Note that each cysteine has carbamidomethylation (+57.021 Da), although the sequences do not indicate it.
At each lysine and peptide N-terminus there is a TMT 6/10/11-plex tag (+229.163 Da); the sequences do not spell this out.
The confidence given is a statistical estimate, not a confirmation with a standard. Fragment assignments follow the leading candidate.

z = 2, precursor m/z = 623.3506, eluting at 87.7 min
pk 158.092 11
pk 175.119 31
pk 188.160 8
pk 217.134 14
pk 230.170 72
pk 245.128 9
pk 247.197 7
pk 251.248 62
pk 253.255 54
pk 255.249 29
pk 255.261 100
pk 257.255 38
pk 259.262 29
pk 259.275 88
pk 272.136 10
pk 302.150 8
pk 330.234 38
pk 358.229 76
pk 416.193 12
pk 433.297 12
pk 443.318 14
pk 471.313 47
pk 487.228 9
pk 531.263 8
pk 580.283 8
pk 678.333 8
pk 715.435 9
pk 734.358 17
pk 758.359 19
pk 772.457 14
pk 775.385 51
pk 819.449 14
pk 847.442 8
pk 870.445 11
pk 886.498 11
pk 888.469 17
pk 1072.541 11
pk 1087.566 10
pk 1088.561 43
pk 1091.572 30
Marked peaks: y(1) at 175.119, y(5) at 531.263, y(6) at 678.333, y(7) at 775.385, y(8) at 888.469, b(1) at 358.229, b(2) at 471.313, b(4) at 715.435, b(5) at 772.457, b(6) at 886.498, y(1)-NH3 at 158.092, y(2)-NH3 at 272.136, y(7)-NH3 at 758.359, a(1) at 330.234, a(2) at 443.318, internal PFG at 302.150, internal PFGN at 416.193, internal PFGNA at 487.228, tag ion at 230.170
Ranked matches:
* QLPFGNANR | almost certain, 99%
PTMs: only the fixed ones; Formula: C52[13C]4H89N16[15N]O15; Precursor mass error: +3.0 ppm; Share of listed intensity explained: 43%; Bond coverage: 7 of 8; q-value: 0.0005; Precursor neutral mass: 1244.687 Da

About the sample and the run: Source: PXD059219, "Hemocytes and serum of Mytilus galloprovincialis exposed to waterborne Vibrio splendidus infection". Material from Mytilus galloprovincialis was analysed. Recorded for this sample: run type: fraction series; material: hemocytes; tmt mix: 5 control and 5 Vibrio splendidus infected pools; fraction: high pH fraction 6. Digestion of the proteins employed trypsin. Spectrometer: LTQ Orbitrap Elite.